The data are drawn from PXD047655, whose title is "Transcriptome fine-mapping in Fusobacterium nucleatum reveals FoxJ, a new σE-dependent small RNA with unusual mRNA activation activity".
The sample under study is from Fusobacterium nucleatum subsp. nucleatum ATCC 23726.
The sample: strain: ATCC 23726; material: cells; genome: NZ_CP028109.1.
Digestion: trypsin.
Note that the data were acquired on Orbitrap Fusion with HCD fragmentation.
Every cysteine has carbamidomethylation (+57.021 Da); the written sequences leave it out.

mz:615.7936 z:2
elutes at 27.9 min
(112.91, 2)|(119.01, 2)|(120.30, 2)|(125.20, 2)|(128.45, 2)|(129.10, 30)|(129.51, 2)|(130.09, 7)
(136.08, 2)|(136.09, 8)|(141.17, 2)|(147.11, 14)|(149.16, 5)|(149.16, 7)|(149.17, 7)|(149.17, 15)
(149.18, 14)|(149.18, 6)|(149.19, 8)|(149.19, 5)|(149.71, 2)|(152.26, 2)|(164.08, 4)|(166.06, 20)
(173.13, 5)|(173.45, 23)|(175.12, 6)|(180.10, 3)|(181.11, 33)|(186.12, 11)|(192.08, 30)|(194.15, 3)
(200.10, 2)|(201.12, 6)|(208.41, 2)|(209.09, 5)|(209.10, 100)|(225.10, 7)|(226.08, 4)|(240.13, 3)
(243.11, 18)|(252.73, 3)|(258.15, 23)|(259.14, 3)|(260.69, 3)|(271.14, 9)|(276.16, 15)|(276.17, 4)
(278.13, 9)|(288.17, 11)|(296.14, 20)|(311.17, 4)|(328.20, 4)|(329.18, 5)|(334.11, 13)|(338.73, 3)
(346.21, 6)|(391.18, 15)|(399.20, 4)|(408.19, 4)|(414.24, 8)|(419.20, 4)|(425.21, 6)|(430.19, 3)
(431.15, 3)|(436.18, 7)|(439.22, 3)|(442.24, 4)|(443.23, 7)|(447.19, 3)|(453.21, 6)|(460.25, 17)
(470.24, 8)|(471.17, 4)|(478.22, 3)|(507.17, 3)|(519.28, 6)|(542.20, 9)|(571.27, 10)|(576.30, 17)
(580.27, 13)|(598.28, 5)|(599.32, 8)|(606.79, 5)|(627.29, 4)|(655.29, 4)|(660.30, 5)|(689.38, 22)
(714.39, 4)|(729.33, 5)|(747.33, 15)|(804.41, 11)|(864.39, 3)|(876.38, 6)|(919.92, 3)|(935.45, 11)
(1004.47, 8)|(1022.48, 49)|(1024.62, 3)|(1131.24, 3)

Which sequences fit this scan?
AHSMDIGKDEK (confidence 99%)

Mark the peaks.
129.10: y1-H2O; 130.09: y1-NH3; 147.11: y1; 181.11: a2; 186.12: GK internal; 209.10: b2; 225.10: HS internal; 258.15: y2-H2O; 276.16: y2; 278.13: b3-H2O; 296.14: b3; 334.11: SMD internal; 391.18: y3; 414.24: DIGK internal; 430.19: GKDE internal; 447.19: SMDI internal; 471.17: HSMD internal; 478.22: b9^2+; 519.28: y4; 542.20: b5; 571.27: y10-H2O^2+; 576.30: y5; 580.27: y10^2+; 606.79: precursor-H2O^2+; 627.29: a6; 655.29: b6; 689.38: y6; 804.41: y7; 935.45: y8; 1004.47: y9-H2O; 1022.48: y9

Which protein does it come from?
DUF4198 domain-containing protein (HMPREF0397_1623, D5REI8), residues 54 to 64.

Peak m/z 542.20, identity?
For m/z 542.20, the assignment is b5: the first 5 residues (AHSMD), charge 1+.

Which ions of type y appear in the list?
y1, y2, y3, y4, y5, y6, y7, y8, y9 and y10.

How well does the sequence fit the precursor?
Computed m/z 615.7928, giving +1.3 ppm error.